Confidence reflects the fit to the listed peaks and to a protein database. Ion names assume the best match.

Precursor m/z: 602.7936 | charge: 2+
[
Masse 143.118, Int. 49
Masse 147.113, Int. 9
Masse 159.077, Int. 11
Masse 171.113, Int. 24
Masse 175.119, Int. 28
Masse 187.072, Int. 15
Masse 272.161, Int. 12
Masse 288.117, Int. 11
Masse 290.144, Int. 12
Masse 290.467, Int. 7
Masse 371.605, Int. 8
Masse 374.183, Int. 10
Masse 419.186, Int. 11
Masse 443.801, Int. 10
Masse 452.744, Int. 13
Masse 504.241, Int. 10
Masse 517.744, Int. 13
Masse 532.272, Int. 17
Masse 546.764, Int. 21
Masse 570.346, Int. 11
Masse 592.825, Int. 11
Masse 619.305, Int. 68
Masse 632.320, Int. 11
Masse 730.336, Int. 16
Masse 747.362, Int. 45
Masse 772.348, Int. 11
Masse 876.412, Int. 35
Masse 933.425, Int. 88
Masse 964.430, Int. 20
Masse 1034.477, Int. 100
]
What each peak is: 1034.477 is y9, 933.425 is y8, 619.305 is y5, 143.118 is a2, 747.362 is y6, 876.412 is y7, 175.119 is y1, 171.113 is b2, 532.272 is y4, 730.336 is y6-NH3, 187.072 is int. GE, 517.744 is y9++, 272.161 is b3, 290.144 is y2, 159.077 is int. TG, 419.186 is y3, 288.117 is int. TGE, 374.183 is y6++
Best hit: GITGEQSLEDR
Chance of being right: 0.99
Elemental formula: C48H81N15O21; Precursor mass error: -0.4 ppm; Explained intensity: 80%; Bond coverage: 9 of 10; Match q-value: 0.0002; Observed mass: 1203.573 Da; Stretches of unproven order: G1-I2

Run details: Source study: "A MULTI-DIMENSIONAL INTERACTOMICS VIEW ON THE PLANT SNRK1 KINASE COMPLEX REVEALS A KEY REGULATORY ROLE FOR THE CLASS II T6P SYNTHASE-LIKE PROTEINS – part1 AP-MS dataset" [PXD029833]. The biological material was derived from Arabidopsis thaliana. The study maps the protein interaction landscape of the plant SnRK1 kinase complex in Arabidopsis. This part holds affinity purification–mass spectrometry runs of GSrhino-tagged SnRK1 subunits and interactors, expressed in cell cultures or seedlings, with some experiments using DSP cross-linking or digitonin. Proteolysis was carried out with trypsin.